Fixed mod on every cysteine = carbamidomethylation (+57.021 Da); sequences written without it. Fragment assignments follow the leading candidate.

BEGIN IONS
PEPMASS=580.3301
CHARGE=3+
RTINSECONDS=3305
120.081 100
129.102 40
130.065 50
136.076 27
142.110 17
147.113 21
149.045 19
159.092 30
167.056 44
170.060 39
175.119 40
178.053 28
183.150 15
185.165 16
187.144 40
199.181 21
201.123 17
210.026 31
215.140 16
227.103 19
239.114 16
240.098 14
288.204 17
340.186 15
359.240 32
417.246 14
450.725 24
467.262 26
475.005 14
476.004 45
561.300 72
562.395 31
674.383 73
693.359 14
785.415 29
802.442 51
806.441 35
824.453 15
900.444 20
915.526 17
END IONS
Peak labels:
175.119: y1
240.098: b2-H2O
288.204: y2
340.186: internal PEI
359.240: y3
467.262: b4-H2O
561.300: y5
674.383: y6
693.359: b6-H2O
785.415: y7-NH3
802.442: y7
806.441: b7-H2O
824.453: b7
915.526: y8
Match: EQKVPEILQLSDALR
ID confidence: 99%
Chemical formula: C76H131N21O25 | Calculated mass: 1737.9625 Da | Intensity explained: 37% | Bonds covered: 7 of 14 | Protein: Cysteine--tRNA ligase, cytoplasmic (CARS1, P49589) | Order not fixed by the main ion series: E1-I7, S11-D12

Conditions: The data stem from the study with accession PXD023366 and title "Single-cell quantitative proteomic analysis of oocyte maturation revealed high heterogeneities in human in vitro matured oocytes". The sample comes from Homo sapiens. Recorded for this sample: material: oocyte (single cell); time: germinal vesicle stage; treatment: none (immature). Cleaved with trypsin. Spectra from Q Exactive HF, fragmentation method HCD.